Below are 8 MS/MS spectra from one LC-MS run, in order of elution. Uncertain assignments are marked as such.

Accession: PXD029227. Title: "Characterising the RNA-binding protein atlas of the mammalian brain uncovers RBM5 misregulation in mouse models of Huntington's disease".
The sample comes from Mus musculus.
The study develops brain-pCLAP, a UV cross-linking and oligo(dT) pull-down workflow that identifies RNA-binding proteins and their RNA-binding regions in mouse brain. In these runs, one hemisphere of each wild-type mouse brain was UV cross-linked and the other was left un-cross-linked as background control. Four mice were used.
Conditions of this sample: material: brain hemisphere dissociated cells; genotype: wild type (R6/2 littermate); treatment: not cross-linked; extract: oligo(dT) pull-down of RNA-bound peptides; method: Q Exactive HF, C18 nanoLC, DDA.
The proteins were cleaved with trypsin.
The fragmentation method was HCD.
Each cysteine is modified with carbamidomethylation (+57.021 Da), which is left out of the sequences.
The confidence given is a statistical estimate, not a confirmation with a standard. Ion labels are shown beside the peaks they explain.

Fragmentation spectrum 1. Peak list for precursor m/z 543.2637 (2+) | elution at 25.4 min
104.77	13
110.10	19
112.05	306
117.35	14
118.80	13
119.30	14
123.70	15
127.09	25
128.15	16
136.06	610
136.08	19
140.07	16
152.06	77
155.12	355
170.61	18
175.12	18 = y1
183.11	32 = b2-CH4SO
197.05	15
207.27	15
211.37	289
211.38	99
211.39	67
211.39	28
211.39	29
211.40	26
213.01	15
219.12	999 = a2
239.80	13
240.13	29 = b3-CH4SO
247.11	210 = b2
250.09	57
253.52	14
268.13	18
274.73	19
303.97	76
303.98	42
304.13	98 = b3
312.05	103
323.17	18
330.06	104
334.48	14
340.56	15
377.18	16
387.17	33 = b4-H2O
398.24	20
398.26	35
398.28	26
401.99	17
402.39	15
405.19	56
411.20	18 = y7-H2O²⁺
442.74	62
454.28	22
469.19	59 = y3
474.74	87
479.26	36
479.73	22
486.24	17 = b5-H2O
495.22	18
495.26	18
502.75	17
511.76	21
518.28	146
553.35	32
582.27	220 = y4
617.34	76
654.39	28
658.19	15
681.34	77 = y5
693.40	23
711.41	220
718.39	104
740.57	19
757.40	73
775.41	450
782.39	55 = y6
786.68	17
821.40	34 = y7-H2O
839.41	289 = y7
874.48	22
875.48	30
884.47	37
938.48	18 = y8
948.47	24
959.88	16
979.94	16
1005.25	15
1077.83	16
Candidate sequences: {"M(+15.99)VGTVIMM(+31.99)R": "low, 45%", "M(+15.99)VGTVIM(+31.99)MR": "low, 45%"}

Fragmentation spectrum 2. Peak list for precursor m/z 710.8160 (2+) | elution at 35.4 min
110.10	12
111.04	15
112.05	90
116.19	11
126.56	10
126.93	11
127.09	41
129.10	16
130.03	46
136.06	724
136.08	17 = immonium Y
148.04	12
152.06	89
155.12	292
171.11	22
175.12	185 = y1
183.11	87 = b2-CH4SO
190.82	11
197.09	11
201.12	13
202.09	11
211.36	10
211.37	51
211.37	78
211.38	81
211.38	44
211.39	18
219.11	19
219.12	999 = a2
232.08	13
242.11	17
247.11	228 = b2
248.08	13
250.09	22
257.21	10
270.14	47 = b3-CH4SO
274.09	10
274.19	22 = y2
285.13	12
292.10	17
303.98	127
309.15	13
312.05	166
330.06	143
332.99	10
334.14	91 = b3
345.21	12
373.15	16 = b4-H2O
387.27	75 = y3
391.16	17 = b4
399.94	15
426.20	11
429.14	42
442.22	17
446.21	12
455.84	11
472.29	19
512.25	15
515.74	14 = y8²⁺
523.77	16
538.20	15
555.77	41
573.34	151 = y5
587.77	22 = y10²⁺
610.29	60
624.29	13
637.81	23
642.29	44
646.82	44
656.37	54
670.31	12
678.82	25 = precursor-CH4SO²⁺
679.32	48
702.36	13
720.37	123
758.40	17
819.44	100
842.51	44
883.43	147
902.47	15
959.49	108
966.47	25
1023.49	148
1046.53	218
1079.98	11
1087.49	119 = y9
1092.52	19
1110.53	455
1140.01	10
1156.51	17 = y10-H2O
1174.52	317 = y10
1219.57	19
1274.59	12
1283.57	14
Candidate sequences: {"M(+15.99)VSGM(+31.99)YMGELVR": "low, 55%", "M(+15.99)VSGMYM(+31.99)GELVR": "very low, 30%"}

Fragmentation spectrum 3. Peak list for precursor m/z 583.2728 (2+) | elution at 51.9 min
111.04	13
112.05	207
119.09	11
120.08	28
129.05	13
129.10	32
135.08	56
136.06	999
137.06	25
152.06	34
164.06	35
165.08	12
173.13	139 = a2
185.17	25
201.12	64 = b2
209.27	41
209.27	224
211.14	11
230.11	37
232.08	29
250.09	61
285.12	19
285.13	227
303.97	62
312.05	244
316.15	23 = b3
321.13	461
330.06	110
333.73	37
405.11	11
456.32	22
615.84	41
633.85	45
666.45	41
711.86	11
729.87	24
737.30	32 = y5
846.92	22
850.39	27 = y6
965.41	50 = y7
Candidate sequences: {"SLDLSW(+31.99)CPR": "very low, 30%"}

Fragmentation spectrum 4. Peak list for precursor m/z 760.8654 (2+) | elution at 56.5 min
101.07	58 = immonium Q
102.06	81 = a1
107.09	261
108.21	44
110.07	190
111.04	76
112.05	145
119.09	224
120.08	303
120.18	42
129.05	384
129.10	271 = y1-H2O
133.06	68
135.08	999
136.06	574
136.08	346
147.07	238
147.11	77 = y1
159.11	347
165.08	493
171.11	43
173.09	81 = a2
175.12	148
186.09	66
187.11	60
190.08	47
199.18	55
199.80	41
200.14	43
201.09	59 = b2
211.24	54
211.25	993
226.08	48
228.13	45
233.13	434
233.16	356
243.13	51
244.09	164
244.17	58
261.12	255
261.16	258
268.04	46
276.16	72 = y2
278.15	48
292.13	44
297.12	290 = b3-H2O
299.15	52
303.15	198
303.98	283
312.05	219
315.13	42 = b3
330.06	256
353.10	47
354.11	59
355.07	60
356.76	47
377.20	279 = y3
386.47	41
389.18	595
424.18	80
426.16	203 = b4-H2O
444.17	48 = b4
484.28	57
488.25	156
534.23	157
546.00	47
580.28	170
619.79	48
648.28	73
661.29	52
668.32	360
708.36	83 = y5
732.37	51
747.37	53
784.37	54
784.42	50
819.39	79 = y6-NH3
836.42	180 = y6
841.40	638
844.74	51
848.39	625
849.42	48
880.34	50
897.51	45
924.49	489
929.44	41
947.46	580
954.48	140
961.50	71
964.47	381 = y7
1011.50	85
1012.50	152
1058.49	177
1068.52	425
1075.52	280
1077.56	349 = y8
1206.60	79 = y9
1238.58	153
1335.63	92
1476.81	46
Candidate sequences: {"EANELQQW(+31.99)ITEK": "high, 90%"}

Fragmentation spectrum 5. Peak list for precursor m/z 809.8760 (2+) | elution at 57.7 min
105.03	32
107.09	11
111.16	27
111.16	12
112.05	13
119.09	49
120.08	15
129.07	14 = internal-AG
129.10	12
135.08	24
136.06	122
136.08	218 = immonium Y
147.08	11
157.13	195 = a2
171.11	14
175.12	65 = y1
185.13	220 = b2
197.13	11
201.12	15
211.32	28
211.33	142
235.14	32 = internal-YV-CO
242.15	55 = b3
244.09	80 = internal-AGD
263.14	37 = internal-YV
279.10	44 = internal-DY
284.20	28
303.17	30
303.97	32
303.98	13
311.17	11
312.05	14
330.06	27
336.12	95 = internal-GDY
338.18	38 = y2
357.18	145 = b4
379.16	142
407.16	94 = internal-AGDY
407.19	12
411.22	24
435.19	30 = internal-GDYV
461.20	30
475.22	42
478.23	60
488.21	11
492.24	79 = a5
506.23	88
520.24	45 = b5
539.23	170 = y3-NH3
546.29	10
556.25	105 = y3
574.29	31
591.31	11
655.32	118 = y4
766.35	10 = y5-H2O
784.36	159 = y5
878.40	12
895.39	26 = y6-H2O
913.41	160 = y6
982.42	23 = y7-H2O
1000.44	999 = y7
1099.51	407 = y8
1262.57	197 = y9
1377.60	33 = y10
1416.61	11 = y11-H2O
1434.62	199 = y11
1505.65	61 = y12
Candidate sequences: {"IAGDYVSEEVW(+31.99)YR": "high, 90%"}

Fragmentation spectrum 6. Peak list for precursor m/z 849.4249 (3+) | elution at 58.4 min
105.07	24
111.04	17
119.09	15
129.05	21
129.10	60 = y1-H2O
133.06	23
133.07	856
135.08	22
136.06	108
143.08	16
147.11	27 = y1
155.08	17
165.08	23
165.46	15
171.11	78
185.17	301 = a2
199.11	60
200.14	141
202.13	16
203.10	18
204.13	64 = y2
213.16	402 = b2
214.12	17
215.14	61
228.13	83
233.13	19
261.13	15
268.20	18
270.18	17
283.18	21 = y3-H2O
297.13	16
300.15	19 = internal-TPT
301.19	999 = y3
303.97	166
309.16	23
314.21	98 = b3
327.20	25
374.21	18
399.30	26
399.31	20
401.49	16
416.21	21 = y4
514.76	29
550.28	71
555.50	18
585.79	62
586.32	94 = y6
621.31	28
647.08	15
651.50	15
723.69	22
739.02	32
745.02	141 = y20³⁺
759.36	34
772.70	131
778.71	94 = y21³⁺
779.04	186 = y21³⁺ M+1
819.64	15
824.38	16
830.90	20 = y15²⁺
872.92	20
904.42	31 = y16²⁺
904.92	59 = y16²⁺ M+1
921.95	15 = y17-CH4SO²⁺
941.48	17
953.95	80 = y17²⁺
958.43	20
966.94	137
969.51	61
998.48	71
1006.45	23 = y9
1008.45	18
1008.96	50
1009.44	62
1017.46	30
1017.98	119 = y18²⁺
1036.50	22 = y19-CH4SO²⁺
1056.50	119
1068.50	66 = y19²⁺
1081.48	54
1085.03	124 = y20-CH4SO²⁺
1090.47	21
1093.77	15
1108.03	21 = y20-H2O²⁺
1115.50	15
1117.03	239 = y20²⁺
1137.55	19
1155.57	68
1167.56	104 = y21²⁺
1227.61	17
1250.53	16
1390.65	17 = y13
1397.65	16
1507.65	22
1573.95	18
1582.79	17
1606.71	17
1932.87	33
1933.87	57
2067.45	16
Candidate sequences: {"VLTPTQVM(+15.99)NRPSSISW(+31.99)DGLDPGK": "high, 85%"}

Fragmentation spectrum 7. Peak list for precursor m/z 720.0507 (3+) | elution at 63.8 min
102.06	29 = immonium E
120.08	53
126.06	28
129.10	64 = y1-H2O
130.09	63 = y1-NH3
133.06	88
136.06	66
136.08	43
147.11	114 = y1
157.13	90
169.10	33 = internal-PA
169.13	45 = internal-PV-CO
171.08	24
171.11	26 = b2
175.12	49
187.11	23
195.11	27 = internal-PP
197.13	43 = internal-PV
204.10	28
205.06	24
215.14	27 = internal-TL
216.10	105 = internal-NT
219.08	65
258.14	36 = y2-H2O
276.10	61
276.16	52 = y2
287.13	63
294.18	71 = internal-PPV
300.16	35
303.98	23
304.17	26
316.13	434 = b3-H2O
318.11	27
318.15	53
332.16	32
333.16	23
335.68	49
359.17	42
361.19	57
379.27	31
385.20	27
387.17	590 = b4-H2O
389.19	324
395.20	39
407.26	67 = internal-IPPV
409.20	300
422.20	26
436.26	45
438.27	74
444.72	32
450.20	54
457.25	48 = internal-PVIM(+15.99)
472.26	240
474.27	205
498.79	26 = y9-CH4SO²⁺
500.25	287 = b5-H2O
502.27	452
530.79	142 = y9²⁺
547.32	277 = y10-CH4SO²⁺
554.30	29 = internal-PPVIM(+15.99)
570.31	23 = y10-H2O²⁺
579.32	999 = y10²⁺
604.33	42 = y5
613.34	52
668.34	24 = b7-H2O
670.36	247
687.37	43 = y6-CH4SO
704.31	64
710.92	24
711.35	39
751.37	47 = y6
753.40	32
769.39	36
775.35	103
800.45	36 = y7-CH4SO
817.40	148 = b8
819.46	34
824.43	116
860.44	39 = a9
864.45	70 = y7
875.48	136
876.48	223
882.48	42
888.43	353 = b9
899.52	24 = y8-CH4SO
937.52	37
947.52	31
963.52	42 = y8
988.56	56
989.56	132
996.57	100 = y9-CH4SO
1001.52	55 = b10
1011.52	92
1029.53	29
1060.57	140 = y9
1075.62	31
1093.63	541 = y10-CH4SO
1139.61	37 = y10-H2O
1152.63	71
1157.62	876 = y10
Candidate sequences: {"IGM(+31.99)AIPAMAIPPVIM(+15.99)NTLEK": "high, 90%"}

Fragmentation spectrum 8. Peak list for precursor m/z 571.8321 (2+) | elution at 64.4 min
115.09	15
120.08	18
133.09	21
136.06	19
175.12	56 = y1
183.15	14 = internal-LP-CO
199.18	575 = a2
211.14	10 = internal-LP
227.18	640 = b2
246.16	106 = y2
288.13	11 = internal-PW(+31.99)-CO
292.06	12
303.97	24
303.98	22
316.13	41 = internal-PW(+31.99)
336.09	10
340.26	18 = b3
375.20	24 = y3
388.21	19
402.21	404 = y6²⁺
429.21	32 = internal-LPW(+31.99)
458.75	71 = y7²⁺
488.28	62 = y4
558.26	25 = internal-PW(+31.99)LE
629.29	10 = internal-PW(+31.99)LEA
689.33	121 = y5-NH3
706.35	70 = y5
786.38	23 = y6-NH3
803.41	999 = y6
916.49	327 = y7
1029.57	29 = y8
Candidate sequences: {"LLLPW(+31.99)LEAR": "high, 90%"}